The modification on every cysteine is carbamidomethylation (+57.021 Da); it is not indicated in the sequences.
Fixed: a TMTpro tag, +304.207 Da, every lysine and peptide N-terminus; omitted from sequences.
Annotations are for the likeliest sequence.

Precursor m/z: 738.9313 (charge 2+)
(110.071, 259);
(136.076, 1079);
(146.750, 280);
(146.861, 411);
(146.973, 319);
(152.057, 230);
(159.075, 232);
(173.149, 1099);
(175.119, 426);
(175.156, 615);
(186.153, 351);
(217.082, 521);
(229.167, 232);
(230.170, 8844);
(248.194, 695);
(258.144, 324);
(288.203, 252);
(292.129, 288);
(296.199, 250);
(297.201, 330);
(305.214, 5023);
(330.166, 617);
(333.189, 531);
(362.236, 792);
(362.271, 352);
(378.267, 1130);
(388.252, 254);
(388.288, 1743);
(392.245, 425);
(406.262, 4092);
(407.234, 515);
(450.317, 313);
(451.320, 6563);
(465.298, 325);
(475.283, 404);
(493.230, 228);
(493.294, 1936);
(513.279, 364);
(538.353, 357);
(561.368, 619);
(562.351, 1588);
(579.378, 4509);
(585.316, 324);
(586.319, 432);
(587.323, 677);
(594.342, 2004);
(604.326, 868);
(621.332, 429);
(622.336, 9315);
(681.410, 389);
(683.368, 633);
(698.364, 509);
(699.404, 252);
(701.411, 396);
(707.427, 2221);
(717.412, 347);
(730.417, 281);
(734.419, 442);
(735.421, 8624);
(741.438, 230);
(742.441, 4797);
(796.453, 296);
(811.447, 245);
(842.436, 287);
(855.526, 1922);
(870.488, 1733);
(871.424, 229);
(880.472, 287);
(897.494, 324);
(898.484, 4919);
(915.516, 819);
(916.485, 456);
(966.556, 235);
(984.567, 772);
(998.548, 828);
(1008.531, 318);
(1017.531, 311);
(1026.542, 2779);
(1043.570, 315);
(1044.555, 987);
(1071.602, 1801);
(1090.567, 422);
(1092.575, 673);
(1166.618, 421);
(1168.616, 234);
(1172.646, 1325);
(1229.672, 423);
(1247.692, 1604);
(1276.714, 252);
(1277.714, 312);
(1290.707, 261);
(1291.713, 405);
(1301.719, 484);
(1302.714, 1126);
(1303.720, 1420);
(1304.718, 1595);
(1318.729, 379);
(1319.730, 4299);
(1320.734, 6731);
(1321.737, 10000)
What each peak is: y1 at 451.320, y2 at 579.378, y3 at 742.441, y4 at 855.526, y5 at 984.567, y6 at 1071.602, b1 at 406.262, b2 at 493.294, b3 at 622.336, b4 at 735.421, b5 at 898.484, b6 at 1026.542, y2-H2O at 561.368, y2-NH3 at 562.351, y5-H2O at 966.556, b2-H2O at 475.283, b3-H2O at 604.326, b4-H2O at 717.412, b5-H2O at 880.472, b6-H2O at 1008.531, a1 at 378.267, a2 at 465.298, a3 at 594.342, a4 at 707.427, a5 at 870.488, a6 at 998.548, p-NH3^2 at 730.417, int. SE at 217.082, int. YQ at 292.129, int. SEL at 330.166, int. SELY at 493.230, imm. Y at 136.076, cleaved tag at 305.214
Assignment: TSELYQK
P(correct): 0.99
Other possibilities: nothing close
Modified residues: only the fixed ones
Chemical formula: C54[13C]14H111N11[15N]4O20
Calculated mass: 1475.8481 Da
Matched intensity: 54%
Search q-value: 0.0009
Species: Homo sapiens
Neutral mass: 1475.848 Da
Order not shown by the fragments: none

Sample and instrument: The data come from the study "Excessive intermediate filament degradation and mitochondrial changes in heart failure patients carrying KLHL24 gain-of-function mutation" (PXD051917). Material from Homo sapiens was analysed. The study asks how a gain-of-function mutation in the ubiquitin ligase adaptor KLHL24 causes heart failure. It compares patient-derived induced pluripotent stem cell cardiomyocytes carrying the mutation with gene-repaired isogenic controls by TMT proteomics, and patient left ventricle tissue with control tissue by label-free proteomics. The peptides result from digestion with trypsin. The instrument was Orbitrap Exploris 480, and the fragmentation method was HCD.